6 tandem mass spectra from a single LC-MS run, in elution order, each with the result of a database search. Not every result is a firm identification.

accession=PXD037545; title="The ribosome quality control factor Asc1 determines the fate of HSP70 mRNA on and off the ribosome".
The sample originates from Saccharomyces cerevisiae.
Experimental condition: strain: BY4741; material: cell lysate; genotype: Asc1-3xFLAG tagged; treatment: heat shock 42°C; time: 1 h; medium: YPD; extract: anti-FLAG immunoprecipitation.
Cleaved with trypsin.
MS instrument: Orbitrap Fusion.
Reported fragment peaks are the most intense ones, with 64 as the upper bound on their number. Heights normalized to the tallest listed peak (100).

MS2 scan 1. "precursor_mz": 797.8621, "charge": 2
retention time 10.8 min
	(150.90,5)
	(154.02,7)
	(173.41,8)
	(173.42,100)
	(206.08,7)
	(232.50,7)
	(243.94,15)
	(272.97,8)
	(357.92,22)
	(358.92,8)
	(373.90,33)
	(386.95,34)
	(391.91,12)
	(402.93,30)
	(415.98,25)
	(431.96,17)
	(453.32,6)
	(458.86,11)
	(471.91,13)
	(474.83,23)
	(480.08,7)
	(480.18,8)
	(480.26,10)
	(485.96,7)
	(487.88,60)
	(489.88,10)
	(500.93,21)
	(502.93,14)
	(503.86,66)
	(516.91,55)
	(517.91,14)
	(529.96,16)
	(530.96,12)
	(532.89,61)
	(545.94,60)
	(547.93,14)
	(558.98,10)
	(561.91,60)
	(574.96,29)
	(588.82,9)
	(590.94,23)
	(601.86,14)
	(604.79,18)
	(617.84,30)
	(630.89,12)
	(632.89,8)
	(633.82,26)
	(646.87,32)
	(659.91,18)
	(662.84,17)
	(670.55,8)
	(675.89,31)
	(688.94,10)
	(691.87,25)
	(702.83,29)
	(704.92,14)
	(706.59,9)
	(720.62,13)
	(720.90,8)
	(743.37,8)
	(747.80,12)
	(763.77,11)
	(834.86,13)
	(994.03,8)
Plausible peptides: unidentified

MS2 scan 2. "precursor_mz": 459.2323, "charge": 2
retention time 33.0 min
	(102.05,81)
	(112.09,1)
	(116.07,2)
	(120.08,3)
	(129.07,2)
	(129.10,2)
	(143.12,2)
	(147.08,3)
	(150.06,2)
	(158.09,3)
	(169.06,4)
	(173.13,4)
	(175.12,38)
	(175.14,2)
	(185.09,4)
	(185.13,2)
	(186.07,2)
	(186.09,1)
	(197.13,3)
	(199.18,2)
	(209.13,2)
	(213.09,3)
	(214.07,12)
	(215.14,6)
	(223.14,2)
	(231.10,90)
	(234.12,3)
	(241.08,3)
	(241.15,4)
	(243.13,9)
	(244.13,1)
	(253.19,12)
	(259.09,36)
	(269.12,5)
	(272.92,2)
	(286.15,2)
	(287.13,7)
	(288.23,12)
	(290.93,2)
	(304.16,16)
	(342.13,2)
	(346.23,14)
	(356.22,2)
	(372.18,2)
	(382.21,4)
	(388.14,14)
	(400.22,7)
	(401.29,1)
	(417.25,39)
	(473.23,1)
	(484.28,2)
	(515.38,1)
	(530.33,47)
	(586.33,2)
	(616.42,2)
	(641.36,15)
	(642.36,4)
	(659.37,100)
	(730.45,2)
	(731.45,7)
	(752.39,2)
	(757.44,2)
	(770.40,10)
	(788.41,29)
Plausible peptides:
* EEELIER, high, 95%
Explained peaks:
* 659.37 = y5
* 231.10 = a2
* 102.05 = a1
* 530.33 = y4
* 417.25 = y3
* 175.12 = y1
* 259.09 = b2
* 788.41 = y6
* 304.16 = y2
* 641.36 = y5-H2O
* 388.14 = b3
* 770.40 = y6-H2O
* 243.13 = internal-EL
* 287.13 = y2-NH3
* 400.22 = y3-NH3
* 215.14 = internal-EL-CO
* 241.08 = b2-H2O
* 158.09 = y1-NH3
* 356.22 = internal-ELI
* 372.18 = internal-EEL
* 286.15 = y2-H2O
* 112.09 = imm R-NH3

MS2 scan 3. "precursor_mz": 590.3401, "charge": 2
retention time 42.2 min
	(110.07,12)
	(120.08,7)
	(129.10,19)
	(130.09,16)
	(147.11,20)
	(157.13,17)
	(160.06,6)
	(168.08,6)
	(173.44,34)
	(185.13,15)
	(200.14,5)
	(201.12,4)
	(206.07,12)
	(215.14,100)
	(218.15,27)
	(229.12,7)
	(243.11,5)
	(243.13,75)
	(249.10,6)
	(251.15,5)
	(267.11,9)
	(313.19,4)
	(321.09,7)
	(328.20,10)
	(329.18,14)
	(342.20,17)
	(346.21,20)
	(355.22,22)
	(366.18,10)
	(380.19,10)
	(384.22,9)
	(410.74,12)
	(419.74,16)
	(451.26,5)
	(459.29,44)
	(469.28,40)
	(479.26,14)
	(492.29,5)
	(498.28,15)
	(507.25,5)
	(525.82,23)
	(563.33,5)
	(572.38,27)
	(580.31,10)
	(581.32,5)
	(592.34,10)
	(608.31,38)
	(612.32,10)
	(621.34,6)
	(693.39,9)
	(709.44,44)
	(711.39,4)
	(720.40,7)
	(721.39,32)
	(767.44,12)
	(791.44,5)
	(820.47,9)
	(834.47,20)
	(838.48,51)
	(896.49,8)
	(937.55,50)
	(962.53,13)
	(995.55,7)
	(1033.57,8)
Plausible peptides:
* ELVPSHEKLK, low, 60%
* other, low, 40%
Explained peaks:
* 215.14 = a2
* 243.13 = b2
* 838.48 = y7
* 937.55 = y8
* 469.28 = y8++
* 525.82 = y9++
* 147.11 = y1
* 129.10 = y1-H2O
* 342.20 = b3
* 130.09 = y1-NH3
* 419.74 = y7++
* 410.74 = y7-H2O++
* 110.07 = imm H
* 267.11 = internal-HE
* 820.47 = y7-H2O
* 1033.57 = b9
* 249.10 = internal-HE-H2O

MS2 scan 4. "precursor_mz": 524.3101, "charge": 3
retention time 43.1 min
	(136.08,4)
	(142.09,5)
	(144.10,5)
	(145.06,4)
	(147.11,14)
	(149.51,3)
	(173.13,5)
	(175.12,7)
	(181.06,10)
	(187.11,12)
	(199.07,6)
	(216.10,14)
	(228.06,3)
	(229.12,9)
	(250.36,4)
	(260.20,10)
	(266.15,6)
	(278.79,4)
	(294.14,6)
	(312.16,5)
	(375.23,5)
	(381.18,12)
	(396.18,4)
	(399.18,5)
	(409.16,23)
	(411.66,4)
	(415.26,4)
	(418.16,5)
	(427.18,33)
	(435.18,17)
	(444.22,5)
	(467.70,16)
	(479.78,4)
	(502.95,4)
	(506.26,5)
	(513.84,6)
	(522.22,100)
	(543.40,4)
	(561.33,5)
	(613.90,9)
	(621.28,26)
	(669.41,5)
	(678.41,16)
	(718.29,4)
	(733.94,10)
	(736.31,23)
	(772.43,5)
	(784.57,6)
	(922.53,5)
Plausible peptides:
* SQESINQKLALVIK, very high, 99%
Explained peaks:
* 678.41 = y12++
* 147.11 = y1
* 216.10 = b2
* 733.94 = y13-NH3++
* 260.20 = y2
* 613.90 = y11++
* 199.07 = b2-NH3
* 784.57 = y7
* 513.84 = y9++
* 669.41 = y12-H2O++
* 506.26 = b9-NH3++

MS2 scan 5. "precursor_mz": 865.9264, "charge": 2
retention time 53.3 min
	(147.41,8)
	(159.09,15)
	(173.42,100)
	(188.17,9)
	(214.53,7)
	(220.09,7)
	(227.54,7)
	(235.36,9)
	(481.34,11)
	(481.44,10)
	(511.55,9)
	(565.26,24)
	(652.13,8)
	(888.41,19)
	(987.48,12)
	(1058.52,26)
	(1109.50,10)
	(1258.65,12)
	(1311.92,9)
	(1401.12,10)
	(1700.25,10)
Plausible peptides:
* ANWTSLAVAQDVNGER, high, 90%
Explained peaks:
* 1058.52 = y10
* 888.41 = y8
* 159.09 = imm W
* 1258.65 = y12
* 987.48 = y9

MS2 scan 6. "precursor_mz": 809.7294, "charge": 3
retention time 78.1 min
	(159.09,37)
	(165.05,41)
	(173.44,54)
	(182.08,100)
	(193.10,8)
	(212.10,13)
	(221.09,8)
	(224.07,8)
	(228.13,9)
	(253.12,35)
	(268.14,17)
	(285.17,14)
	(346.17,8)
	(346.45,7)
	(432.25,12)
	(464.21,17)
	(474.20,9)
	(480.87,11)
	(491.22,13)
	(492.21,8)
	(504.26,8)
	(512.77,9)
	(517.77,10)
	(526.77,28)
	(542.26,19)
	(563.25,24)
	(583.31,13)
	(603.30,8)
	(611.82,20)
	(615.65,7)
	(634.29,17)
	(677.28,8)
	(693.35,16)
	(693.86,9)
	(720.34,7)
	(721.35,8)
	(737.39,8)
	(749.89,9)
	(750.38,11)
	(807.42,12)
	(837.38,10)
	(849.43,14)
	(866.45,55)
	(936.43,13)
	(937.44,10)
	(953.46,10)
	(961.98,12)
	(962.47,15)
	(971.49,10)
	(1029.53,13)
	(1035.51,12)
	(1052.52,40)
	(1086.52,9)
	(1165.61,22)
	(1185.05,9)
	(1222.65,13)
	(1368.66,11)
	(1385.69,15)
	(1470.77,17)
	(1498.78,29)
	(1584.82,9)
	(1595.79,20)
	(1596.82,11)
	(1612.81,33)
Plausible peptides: no peptide assigned